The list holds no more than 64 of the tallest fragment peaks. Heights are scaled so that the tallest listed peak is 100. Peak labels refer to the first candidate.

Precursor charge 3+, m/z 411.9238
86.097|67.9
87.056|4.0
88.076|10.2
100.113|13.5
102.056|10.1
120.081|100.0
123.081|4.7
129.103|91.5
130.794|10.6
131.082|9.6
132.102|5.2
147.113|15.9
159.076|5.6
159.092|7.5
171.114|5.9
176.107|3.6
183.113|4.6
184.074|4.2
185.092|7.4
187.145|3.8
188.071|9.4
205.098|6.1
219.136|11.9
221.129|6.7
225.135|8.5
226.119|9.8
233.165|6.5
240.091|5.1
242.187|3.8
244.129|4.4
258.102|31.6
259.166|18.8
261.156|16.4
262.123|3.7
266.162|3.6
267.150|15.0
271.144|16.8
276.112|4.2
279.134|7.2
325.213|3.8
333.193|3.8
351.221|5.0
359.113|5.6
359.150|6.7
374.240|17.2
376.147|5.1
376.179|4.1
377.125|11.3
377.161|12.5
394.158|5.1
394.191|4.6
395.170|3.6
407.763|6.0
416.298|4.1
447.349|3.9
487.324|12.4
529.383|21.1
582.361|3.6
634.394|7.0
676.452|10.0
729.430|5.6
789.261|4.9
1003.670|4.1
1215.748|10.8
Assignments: 147.113 y(1)+ +K | 261.156 y(2)+ +N | 131.082 y(2)++ | 374.240 y(3)+ +L | 487.324 y(4)+ +L | 634.394 y(5)+ +F | 1003.670 y(8)+ +LKK | 129.103 y(1)-H2O+ | 244.129 y(2)-NH3+ | 582.361 b(5)-H2O+ | 729.430 b(6)-H2O+ | 102.056 a(1)+ | 86.097 imm L/I | 87.056 imm N | 120.081 imm F
Peptide call: ETLKKFLLNK, 99%
Modifications: none
Formula: C58H100N14O15
Calculated monoisotopic mass: 1232.7493 Da
Bonds covered: 6 of 9
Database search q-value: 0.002
Protein's organism: Homo sapiens
Precursor neutral mass: 1232.750 Da
Residues whose order the peaks leave open: E1-T2, L3-K5

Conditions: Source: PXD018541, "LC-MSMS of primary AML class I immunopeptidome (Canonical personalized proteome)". The sample analysed here came from Homo sapiens. Sample details: material: leukemic blasts; clinical group: acute myeloid leukemia; extract: MHC class I peptides. No protease step here; the peptides were measured undigested. Data were collected on Q Exactive HF.